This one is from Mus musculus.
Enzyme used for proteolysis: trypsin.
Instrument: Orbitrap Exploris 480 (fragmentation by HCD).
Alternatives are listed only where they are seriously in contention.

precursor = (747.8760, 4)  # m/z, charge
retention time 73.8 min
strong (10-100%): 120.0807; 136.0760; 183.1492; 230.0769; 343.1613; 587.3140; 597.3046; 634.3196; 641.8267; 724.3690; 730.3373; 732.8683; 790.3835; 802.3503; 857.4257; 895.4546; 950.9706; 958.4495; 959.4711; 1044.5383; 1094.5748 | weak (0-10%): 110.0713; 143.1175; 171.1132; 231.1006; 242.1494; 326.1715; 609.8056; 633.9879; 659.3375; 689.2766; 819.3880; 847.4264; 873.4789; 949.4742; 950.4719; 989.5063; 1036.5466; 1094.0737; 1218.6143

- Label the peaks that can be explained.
  imm. H: 110.0713
imm. F: 120.0807
int GI-CO: 143.1175
int GI: 171.1132
b_2: 230.0769
int LQ: 242.1494
int PID: 326.1715
b_3: 343.1613
y_5: 587.3140
y_16³⁺: 597.3046
y_11²⁺: 609.8056
y_12²⁺: 659.3375
b_7: 689.2766
y_6: 724.3690
y_13²⁺: 732.8683
y_14²⁺: 790.3835
b_8: 802.3503
y_16²⁺: 895.4546
y_17-H2O²⁺: 950.4719
y_17-NH3²⁺: 950.9706
b_10: 958.4495
y_17²⁺: 959.4711
y_8: 989.5063
y_19²⁺: 1044.5383
y_20²⁺: 1094.0737
y_20²⁺ 13C: 1094.5748
y_11: 1218.6143

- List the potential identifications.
  NDISDSGIVGLQPIDFVASAHQHPVSER (99%)

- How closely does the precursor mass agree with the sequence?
  The m/z should be 747.8757 in theory, so the error is +0.4 ppm.

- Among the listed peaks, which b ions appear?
  b2, b3, b7, b8 and b10.